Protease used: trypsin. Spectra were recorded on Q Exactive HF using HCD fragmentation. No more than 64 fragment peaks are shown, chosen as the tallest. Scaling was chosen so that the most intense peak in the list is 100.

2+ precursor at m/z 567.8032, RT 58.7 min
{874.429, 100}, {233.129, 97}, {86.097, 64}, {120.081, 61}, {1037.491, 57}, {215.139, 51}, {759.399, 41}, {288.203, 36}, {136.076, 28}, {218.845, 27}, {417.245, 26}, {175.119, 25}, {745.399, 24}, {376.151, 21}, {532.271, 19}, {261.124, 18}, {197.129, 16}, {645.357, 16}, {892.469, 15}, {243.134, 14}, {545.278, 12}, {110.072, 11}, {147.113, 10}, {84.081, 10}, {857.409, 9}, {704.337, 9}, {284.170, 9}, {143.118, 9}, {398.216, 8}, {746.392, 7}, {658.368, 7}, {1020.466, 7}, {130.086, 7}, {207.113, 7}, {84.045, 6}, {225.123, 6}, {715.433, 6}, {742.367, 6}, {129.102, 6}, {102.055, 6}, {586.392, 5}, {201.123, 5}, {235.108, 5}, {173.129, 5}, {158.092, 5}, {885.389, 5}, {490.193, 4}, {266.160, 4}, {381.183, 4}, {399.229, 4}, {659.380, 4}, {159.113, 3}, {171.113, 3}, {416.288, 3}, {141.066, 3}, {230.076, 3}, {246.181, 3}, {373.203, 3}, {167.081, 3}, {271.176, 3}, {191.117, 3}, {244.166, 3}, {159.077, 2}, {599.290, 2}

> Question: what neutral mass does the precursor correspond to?
Neutral mass = 2 × (m/z − 1.00728) = 1133.592 Da.

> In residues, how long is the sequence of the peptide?
9 residues in total.

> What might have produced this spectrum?
ELFSLFNHK
Estimated probability: 0.99

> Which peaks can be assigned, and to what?
  86.097 immonium L/I
  120.081 immonium F
  215.139 a2
  745.399 y6
  892.469 y7
  243.134 b2
  545.278 y4
  110.072 immonium H
  147.113 y1
  84.081 immonium K-NH3
  284.170 y2
  398.216 y3
  658.368 y5
  130.086 y1-NH3
  84.045 immonium E-H2O
  225.123 b2-H2O
  129.102 y1-H2O
  102.055 a1
  266.160 y2-H2O
  373.203 y6++
Probable second peptide in the scan: RPYTEGLGLEAVGIVK, 3+, precursor 567.99. Ions: y2 246.181, y4 416.288, y6 586.392, b6 704.337, y7 715.433